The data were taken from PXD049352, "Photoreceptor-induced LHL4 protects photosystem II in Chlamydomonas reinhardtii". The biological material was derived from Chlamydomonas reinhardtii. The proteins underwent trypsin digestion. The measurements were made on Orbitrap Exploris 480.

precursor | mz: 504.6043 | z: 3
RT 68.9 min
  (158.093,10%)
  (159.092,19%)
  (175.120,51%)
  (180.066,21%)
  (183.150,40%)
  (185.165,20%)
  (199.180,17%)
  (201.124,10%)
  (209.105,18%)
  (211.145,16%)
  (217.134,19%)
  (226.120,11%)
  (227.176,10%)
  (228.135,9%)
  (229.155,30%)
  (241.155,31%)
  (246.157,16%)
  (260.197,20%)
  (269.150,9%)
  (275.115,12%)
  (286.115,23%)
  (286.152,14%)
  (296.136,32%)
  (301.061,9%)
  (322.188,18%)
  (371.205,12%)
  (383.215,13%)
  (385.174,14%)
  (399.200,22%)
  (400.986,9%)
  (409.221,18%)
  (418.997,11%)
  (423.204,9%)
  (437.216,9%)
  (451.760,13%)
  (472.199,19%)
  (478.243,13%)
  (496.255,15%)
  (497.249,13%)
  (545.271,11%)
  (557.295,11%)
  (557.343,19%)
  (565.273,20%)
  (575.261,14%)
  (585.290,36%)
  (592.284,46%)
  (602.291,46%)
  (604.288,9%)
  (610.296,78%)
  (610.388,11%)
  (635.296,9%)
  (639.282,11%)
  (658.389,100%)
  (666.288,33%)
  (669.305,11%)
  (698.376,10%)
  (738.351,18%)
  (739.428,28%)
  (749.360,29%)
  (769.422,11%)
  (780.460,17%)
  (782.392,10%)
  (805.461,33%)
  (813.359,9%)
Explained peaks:
| m/z | ion |
|---|---|
| 260.197 | y2 |
| 658.389 | y6 |
| 805.461 | y7 |
| 451.760 | y8^2 |
| 296.136 | b3 |
| 409.221 | b4 |
| 496.255 | b5 |
| 610.296 | b6 |
| 478.243 | b5-H2O |
| 592.284 | b6-H2O |
| 286.115 | internal-GNN |
| 322.188 | internal-AHL |
| 399.200 | internal-GNNI |
Candidate: SAHLSNPFGNNILK (high, 99%)
PTMs: none | Formula: C67H106N20O20 | Monoisotopic mass: 1510.7892 Da | Cleavages seen: 7 of 13 | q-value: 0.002 | Protein match: Chlorophyll a-b binding protein, chloroplastic (LhcI-3, Q75VY8) | Position in protein: 216-229 | Species: Chlamydomonas reinhardtii | Observed mass: 1510.791 Da | Residues the ladder does not order: S1-H3, G9-I12, L13-K14